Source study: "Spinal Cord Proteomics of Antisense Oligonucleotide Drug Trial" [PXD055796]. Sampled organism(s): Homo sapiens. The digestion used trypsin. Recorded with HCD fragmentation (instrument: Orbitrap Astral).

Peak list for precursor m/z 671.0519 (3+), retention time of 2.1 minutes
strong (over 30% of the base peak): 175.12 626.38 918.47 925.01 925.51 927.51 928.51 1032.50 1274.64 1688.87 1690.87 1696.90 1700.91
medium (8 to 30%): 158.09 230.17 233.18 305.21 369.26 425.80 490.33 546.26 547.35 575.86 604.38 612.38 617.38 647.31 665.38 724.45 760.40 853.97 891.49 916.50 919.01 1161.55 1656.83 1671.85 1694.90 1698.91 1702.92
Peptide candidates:
* [+304.2071]-K[+304.2071]LENGTITQNER 99%
Formula: C73[13C]14H149N21[15N]4O28; Monoisotopic mass: 2010.1355 Da; Explained intensity: 41%; Bond coverage: 9 of 11; Species: Homo sapiens; Neutral mass: 2010.134 Da
Annotated peaks: y1-NH3 at 158.09 | y1 at 175.12 | whole tag at 305.21 | b1^2 at 369.26 | b2^2 at 425.80 | b3^2 at 490.33 | y4 at 546.26 | b4^2 at 547.35 | b5^2 at 575.86 | b6-H2O^2 at 617.38 | b6^2 at 626.38 | y5 at 647.31 | precursor-NH3^3 at 665.38 | b8-H2O^2 at 724.45 | y6 at 760.40 | y8 at 918.47 | b11^2 at 919.01 | y9 at 1032.50 | y10 at 1161.55 | y11 at 1274.64